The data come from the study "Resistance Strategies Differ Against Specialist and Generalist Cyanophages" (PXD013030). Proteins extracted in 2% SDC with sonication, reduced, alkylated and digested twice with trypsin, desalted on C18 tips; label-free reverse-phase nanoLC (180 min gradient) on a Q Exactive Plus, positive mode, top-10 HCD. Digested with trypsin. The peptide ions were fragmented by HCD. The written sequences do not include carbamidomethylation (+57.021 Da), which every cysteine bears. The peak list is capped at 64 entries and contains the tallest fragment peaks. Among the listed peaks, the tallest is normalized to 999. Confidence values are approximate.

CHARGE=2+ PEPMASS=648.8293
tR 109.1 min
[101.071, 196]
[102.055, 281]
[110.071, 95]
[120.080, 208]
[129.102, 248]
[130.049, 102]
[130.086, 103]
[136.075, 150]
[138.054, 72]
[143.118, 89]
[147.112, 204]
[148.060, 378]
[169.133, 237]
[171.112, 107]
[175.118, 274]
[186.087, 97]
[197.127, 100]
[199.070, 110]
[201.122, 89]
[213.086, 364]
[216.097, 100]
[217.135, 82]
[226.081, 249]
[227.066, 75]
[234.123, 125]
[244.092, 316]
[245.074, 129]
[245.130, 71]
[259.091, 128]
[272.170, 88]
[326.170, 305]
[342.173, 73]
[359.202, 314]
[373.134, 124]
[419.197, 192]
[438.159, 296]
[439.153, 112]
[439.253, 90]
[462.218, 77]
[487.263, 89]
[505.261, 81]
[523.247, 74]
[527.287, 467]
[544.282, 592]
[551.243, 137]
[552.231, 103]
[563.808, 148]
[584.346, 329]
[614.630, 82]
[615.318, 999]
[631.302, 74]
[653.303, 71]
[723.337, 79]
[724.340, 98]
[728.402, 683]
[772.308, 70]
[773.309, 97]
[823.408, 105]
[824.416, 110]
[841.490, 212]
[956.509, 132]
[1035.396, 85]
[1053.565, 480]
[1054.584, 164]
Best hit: ENPDLLAGQPSR
How sure: confident
Runners-up: none
Mods: none
Molecular formula: C54H89N17O20
Calculated mass: 1295.6470 Da
Precursor mass error: -2.3 ppm
Matched intensity: 58%
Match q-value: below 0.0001
Neutral mass: 1295.644 Da
Labelled peaks: 101.071: Imm-Q | 102.055: a1 | 175.118: y1 | 186.087: internal-GQ | 213.086: internal-PD | 216.097: a2 | 226.081: b2-H2O | 227.066: b2-NH3 | 244.092: b2 | 326.170: internal-PDL | 342.173: y3-NH3 | 359.202: y3 | 438.159: b4-H2O | 439.253: internal-PDLL | 487.263: y4 | 527.287: y10^2+ | 544.282: y5 | 551.243: b5-H2O | 552.231: b5-NH3 | 615.318: y6 | 728.402: y7 | 841.490: y8 | 956.509: y9 | 1053.565: y10